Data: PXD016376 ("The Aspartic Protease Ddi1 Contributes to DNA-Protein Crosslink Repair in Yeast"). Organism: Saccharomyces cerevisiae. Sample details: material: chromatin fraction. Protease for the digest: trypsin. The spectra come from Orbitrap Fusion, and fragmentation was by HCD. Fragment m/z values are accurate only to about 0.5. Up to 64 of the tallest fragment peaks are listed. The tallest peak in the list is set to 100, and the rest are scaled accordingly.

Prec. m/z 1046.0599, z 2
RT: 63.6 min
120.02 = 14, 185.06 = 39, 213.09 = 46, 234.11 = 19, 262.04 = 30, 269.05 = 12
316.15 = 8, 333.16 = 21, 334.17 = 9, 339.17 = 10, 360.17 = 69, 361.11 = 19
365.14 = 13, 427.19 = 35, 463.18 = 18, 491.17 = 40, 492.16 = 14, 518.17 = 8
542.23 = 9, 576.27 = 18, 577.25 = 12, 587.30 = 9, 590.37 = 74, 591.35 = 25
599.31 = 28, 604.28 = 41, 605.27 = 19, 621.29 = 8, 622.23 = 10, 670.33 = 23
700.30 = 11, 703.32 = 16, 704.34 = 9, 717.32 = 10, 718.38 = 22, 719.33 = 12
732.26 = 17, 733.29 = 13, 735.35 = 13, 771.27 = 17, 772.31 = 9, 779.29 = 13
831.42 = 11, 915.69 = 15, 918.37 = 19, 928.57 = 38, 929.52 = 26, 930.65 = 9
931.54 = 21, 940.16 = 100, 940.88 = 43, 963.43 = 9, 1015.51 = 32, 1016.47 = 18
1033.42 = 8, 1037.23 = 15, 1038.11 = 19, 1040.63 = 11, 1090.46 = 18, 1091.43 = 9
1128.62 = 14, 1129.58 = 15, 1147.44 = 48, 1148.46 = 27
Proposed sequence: NFASDSLLDLSPIKPQFAK
Confidence: very high, 99%
Chemical formula: C96H151N23O29; Theoretical neutral mass: 2090.1048 Da; Error: +0.2 ppm; Cleavages seen: 10 of 18; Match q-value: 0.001; From protein: 3-isopropylmalate dehydrogenase (LEU2, P04173); Protein positions: 110-128; Species: Saccharomyces cerevisiae; Observed mass: 2090.105 Da; Peptide ends: one end was not made by the enzyme; Order not shown by the fragments: N1-F2, S4-S6, L8-D9, P12-I13, P15-Q16, F17-K19
Assigned peaks: 120.02 = immonium F; 234.11 = a2+; 262.04 = b2+; 316.15 = b3-NH3+; 333.16 = b3+; 365.14 = y3+; 518.17 = b5-NH3+; 590.37 = y5+; 591.35 = y5+ isotope; 604.28 = b6-H2O+; 622.23 = b6+; 717.32 = b7-H2O+; 718.38 = y6+; 719.33 = y6+ isotope; 735.35 = b7+; 831.42 = b8-NH3+ or y7+; 915.69 = y17++; 928.57 = y8+; 929.52 = y8+ isotope; 963.43 = b9+; 1015.51 = y9+; 1016.47 = y9+ isotope; 1037.23 = prec-H2O++; 1128.62 = y10+